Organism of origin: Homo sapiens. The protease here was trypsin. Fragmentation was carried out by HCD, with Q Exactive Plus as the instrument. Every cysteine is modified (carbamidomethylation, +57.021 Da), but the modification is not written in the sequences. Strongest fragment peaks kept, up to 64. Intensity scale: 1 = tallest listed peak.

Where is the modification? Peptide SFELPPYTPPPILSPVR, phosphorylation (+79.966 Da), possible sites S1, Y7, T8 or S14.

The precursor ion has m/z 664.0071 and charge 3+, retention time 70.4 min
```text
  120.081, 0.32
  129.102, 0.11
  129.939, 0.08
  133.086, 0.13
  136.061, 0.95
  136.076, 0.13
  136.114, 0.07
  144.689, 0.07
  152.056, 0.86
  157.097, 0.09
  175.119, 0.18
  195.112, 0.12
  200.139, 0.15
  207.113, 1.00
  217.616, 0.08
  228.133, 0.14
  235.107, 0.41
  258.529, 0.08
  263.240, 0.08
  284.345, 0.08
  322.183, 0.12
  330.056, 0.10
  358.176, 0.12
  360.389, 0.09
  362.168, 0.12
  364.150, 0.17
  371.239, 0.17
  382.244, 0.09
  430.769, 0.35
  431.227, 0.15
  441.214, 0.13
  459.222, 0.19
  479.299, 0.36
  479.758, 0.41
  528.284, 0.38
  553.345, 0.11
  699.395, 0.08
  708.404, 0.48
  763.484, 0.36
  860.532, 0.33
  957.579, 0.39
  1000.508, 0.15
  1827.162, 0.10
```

With the modification on S14 there is a fit to y7 2+ at 431.227, y8 2+ at 479.758 and y9 2+ at 528.284; with it on T8 there is not. What is seen for y7 2+ at 431.227, y8 2+ at 479.758 and y9 2+ at 528.284 fits S14 and does not fit Y7. The ions b2 at 235.107, y8 2+ at 479.758 and y9 2+ at 528.284 fit S14 and not S1. The modification is located at S14, i.e. SFELPPYTPPPILS[Phospho]PVR.

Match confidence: 0.99
Peaks accounted for: y1 at 175.119, y3 at 371.239, y7 2+ at 431.227, y8 2+ at 479.758, y9 2+ at 528.284, b2 at 235.107, b3 at 364.150, y5-H3PO4 at 553.345, y7-H3PO4 at 763.484, y7-H3PO4 2+ at 382.244, y8-H3PO4 at 860.532, y8-H3PO4 2+ at 430.769, y9-H3PO4 at 957.579, y9-H3PO4 2+ at 479.299, y13-H3PO4 2+ at 708.404, b4-H2O at 459.222, a2 at 207.113, internal PP at 195.112, internal PPY at 358.176, internal PYT at 362.168, immonium F at 120.081, immonium Y at 136.076